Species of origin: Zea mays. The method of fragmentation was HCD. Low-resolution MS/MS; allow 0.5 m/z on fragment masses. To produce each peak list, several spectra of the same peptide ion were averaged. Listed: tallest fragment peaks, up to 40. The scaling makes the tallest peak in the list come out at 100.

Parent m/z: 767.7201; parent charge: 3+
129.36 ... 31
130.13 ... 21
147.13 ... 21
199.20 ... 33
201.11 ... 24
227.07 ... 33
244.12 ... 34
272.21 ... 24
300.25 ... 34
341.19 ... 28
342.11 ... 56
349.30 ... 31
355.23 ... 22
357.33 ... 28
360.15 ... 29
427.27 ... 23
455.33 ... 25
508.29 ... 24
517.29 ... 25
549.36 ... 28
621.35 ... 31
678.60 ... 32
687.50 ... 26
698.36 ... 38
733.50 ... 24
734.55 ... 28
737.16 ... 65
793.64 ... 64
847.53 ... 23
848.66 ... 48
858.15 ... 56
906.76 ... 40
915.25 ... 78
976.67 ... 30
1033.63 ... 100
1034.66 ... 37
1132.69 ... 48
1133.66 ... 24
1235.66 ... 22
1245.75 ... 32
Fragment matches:
| m/z | ion |
|---|---|
| 147.13 | y1+ |
| 349.30 | y3+ |
| 549.36 | y5+ |
| 733.50 | y7+ |
| 848.66 | y8+ |
| 976.67 | y9+ |
| 1033.63 | y10+ |
| 517.29 | y10++ |
| 1132.69 | y11+ |
| 1245.75 | y12+ |
| 687.50 | y13++ |
| 737.16 | y14++ |
| 793.64 | y15++ |
| 858.15 | y16++ |
| 915.25 | y17++ |
| 360.15 | b3+ |
| 508.29 | y10-H2O++ |
| 455.33 | b4-H2O+ |
| 698.36 | b6-H2O+ |
| 1034.66 | y10+ isotope |
| 1133.66 | y11+ isotope |
Peptide: EDDLNEIVQLVGKDALAESDK
Match confidence: very high, 99%
Other candidates: none found
Modified residues: none; Monoisotopic mass: 2300.1384 Da; Share of listed intensity explained: 60%; Species: Zea mays